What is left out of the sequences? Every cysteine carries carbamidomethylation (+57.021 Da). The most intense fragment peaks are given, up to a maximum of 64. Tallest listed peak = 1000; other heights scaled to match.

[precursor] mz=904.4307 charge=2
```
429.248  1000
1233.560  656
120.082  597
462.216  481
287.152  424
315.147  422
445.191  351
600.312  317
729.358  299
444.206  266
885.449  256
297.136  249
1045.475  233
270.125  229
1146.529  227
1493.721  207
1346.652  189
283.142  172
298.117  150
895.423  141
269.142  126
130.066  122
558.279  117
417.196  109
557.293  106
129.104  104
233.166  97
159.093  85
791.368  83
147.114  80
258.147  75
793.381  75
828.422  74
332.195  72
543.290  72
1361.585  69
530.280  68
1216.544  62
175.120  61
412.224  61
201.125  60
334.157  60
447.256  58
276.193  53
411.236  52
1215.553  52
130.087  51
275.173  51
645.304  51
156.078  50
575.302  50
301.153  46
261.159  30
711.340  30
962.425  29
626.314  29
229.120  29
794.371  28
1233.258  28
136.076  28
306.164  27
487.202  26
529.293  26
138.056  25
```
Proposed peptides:
1. QWFISTCGVEGNPGQK	0.99
Theoretical neutral mass: 1806.8359 Da
Mass error: +6.0 ppm
Matched intensity: 86%
Order taken from the database: Q1-W2
What each peak is: 429.248 (y4), 1233.560 (y12), 120.082 (imm(F)), 462.216 (b3), 287.152 (a2), 315.147 (b2), 445.191 (b3-NH3), 600.312 (y6), 729.358 (y7), 444.206 (b3-H2O), 885.449 (y9), 297.136 (b2-H2O), 1045.475 (y10), 1146.529 (y11), 1493.721 (y14), 1346.652 (y13), 283.142 (internal PGQ), 298.117 (b2-NH3), 895.423 (parent-H2O^2), 558.279 (b4-NH3), 557.293 (b4-H2O), 129.104 (y1-H2O), 233.166 (internal FI-CO), 159.093 (imm(W)), 147.114 (y1), 258.147 (y2-NH3), 828.422 (y8), 332.195 (y3), 543.290 (y5), 1216.544 (y12-NH3), 412.224 (y4-NH3), 201.125 (internal IS), 334.157 (internal WF), 411.236 (y4-H2O), 1215.553 (y12-H2O), 130.087 (y1-NH3), 275.173 (y2), 645.304 (b5-NH3), 575.302 (b4), 261.159 (internal FI), 711.340 (y7-H2O), 962.425 (b8-H2O), 229.120 (internal VE), 306.164 (internal WF-CO)

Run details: The sample material stems from Arabidopsis thaliana. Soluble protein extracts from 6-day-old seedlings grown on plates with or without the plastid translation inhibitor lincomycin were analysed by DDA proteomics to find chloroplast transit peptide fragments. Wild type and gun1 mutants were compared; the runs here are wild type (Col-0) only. The peptides come from proteins digested with trypsin. Source instrument: Q Exactive.